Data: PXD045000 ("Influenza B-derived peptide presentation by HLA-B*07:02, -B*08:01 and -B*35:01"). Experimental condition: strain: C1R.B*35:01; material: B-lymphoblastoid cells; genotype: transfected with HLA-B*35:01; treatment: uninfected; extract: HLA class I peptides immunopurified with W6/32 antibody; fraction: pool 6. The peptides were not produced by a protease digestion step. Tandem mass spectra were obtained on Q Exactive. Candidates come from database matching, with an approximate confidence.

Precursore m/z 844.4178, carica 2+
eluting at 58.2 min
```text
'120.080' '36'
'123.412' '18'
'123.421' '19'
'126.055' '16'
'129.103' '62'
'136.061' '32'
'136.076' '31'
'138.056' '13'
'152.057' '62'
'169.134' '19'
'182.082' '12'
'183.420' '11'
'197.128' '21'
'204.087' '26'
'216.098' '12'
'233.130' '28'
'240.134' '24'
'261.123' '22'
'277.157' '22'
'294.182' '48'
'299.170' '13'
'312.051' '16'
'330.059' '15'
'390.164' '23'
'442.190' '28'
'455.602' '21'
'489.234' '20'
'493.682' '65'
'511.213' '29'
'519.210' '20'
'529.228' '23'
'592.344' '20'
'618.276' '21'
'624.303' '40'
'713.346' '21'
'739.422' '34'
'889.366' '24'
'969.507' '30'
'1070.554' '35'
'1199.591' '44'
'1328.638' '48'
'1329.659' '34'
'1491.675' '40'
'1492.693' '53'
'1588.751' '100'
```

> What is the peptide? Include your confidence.
VPYEETTEFGLQKF (prob. 0.99)

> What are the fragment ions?
120.080 immonium F, 136.076 immonium Y, 169.134 a2, 197.128 b2, 233.130 internal-PY-28, 261.123 internal-PY, 277.157 y2-17, 294.182 y2, 299.170 internal-GLQ, 390.164 internal-PYE, 489.234 b4, 519.210 internal-PYEE, 592.344 y5, 618.276 b5, 739.422 y6, 969.507 y8, 1070.554 y9, 1199.591 y10, 1328.638 y11, 1588.751 y13

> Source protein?
Protein N-lysine methyltransferase METTL21A (METTL21A, Q8WXB1), residues 4 to 17.

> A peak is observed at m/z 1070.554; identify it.
The peak at m/z 1070.554 belongs to y9, i.e. the last 9 residues (TTEFGLQKF), charge 1+.